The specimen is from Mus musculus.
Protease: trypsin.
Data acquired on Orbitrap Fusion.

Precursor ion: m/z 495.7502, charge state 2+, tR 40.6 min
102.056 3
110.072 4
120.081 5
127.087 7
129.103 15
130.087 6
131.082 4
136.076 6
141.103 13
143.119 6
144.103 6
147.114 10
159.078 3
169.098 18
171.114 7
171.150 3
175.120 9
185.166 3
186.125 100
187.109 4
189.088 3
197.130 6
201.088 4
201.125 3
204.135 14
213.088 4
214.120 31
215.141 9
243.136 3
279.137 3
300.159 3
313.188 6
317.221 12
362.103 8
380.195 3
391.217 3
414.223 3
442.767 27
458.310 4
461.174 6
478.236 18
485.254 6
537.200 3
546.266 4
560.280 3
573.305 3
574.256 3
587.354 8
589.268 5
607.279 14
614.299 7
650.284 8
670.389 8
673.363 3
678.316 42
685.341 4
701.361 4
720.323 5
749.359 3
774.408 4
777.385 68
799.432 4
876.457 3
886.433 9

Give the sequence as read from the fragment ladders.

Given a precursor m/z of 495.7502 and a charge of 2+, the neutral mass equals 989.486 Da.

y-ion series, C-terminus onward, starting at 19.018 (water plus a proton):
y1 147.114: +128.096 = K
y2 204.135: +57.021 = G
y3 317.221: +113.086 = L/I
y4 478.236: +161.015 = C(+58.01)
y5 607.279: +129.043 = E
y6 678.316: +71.037 = A
y7 777.385: +99.069 = V
y8 876.457: +99.072 = V
Last y -> MH+ (whole peptide): 114.04 = N

b series read N-terminus first; origin at a proton (1.007):
b2 214.120: +213.113 = a gap that may be G + R, or N + V (this step gives no order)
b3 313.188: +99.068 = V

Peptide match NVVAEC[+58.0055]LGK; calc. mass 989.485 Da. These steps cannot tell L from I.

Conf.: 0.99
What each peak is:
147.114  y1 +K
204.135  y2 +G
317.221  y3 +L
478.236  y4 +C[+58.0055]
607.279  y5 +E
678.316  y6 +A
777.385  y7 +V
876.457  y8 +V
214.120  b2 +NV
313.188  b3 +V
129.103  y1-H2O
130.087  y1-NH3
187.109  y2-NH3
589.268  y5-H2O
380.195  y7-H2O++
186.125  a2
143.119  internal VA-CO
171.114  internal VA
201.088  internal AE
300.159  internal VAE
362.103  internal AEC[+58.0055]
461.174  internal VAEC[+58.0055]
102.056  imm E